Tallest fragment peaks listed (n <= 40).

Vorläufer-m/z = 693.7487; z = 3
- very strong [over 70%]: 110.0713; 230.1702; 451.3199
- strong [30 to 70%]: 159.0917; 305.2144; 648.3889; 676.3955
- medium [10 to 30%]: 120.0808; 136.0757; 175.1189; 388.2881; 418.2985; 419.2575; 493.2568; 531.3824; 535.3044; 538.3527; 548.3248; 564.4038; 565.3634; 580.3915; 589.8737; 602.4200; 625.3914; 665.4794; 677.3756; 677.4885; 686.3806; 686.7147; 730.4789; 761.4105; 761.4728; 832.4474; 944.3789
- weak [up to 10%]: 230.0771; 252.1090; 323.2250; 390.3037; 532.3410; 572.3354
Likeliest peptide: [TMTpro]-TEIINDGNIQILK[TMTpro]
Assignment confidence: 0.99
Mods: a TMTpro tag on the N-terminus and a TMTpro tag on K13
Mass error: +0.5 ppm
Bonds covered: 6 of 12
Protein: KATNB1-like protein 1 (KATNBL1, Q9H079)
Location: 257-269
Taxon: Homo sapiens
Neutral mass: 2078.224 Da
Stretches of unproven order: T1-E2, N5-Q10
Fragment assignments:
cleaved tag: 305.21
y1: 451.32
b2: 535.30
y2: 564.40
b3: 648.39
y3: 677.49
b4: 761.47

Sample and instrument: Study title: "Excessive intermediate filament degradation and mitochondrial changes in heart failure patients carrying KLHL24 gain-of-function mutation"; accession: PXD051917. Sample: Homo sapiens. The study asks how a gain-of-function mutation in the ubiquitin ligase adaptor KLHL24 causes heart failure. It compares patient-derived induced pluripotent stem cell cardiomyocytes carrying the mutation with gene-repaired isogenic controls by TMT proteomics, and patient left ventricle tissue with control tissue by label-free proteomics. Peptides were generated by digestion with trypsin. Instrument: Orbitrap Exploris 480, HCD.